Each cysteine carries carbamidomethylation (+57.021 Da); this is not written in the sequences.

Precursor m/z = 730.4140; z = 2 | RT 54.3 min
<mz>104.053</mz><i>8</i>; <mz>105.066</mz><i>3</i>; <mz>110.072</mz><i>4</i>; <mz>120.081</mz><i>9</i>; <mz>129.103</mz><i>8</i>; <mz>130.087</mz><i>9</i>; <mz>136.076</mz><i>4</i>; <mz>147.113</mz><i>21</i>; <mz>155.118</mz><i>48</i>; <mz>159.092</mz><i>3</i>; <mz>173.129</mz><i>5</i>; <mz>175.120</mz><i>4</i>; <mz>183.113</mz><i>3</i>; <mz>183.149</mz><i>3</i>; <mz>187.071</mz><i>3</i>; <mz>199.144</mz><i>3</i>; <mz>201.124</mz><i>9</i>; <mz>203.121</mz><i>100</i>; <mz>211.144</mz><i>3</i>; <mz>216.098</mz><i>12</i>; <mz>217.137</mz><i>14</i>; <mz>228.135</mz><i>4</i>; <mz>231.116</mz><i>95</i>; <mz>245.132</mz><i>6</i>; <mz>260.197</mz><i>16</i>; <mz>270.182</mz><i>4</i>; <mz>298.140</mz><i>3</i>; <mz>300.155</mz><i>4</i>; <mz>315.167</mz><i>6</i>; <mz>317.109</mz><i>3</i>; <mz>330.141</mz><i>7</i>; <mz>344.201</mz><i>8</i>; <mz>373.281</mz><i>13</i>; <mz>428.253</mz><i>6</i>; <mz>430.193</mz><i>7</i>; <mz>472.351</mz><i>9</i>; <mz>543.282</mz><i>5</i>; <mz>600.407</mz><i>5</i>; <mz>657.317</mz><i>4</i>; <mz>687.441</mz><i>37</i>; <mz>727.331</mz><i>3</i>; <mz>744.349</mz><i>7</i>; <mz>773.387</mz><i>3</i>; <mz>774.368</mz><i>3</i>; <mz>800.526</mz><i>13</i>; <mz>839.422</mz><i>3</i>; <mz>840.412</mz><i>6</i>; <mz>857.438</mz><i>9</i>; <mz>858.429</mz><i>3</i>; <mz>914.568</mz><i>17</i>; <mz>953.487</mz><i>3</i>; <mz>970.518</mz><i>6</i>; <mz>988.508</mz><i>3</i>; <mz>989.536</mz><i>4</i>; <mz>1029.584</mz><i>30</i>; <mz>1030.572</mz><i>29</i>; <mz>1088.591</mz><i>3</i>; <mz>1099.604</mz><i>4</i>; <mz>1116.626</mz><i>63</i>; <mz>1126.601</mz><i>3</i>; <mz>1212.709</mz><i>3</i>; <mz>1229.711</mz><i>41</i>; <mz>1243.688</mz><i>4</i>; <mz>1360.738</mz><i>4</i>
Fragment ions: y(1) +K = 147.113, y(2) +I = 260.197, y(3) +I = 373.281, y(4) +V = 472.351, y(5) +Q = 600.407, y(6) +S = 687.441, y(7) +L = 800.526, y(8) +N = 914.568, y(10) +SD = 1116.626, y(11) +L = 1229.711, b(2) +VM = 231.116, b(3) +L = 344.201, b(7) = 773.387, y(1)-H2O = 129.103, y(1)-NH3 = 130.087, y(10)-NH3 = 1099.604, a(2) = 203.121, internal LS-CO = 173.129, internal LS-H2O = 183.113, internal LS = 201.124, internal SQ = 216.098, internal ML-CO = 217.137, internal NL = 228.135, internal ML = 245.132, internal NLS = 315.167, internal SDN = 317.109, internal LSQV = 428.253, internal LSDN = 430.193, imm M = 104.053
Assignment: VMLSDNLSQVIIK
Estimated probability: 99%
Formula: C64H114N16O20S
Theoretical neutral mass: 1458.8116 Da
Mass error: +1.3 ppm
Backbone bonds with an ion: 10 of 12
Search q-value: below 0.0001
From protein: Intermembrane transport protein PqiB (pqiB, A0A6L9JH98)
Species: Photorhabdus laumondii
Observed mass: 1458.813 Da
Order taken from the database: V1-M2, S4-D5

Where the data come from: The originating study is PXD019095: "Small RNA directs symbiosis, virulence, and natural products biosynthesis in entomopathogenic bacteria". Sample source (organism): Photorhabdus laumondii. Proteins were proteolysed with trypsin. Analysis was carried out on Q Exactive.